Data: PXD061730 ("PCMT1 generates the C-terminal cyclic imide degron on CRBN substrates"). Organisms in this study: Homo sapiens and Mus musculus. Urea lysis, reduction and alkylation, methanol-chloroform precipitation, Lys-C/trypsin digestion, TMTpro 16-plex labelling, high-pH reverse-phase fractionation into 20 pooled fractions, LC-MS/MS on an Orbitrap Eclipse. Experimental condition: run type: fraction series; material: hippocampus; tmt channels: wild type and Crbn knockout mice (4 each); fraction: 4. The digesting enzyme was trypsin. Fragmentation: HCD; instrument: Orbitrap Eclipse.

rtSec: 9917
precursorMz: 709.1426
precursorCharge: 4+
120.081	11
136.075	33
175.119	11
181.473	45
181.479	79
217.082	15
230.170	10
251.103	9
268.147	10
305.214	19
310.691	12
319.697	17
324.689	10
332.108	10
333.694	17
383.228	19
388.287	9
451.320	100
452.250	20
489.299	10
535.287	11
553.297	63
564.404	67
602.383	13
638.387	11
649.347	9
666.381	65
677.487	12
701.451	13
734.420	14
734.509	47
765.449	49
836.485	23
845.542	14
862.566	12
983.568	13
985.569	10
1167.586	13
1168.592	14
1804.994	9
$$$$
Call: (+304.21)-M(+15.99)TLVASEDYGDTLAAIQGLLK(+304.21)
Probability correct: 0.99
Chemical formula: C113[13C]14H211N25[15N]4O40S | Calculated mass: 2832.5440 Da | Mass error: -1.0 ppm | Explained intensity: 67% | Bonds covered: 11 of 20 | Neutral mass: 2832.541 Da | Order not shown by the fragments: S6-D8, Y9-I16
Explained peaks: y1 451.320, y2 564.404, b3 666.381, b2 553.297, b4 765.449, y4 734.509, imm. Y 136.075, b5 836.485, b1 452.250, intact tag 305.214, internal-SE 217.082, y5-17 845.542, b8 13C 1168.592, b4-64 701.451, b8 1167.586, b3-64 602.383, y3 677.487, y5 862.566, b2-18 535.287, a3 638.387, internal-SED 332.108, b2-64 489.299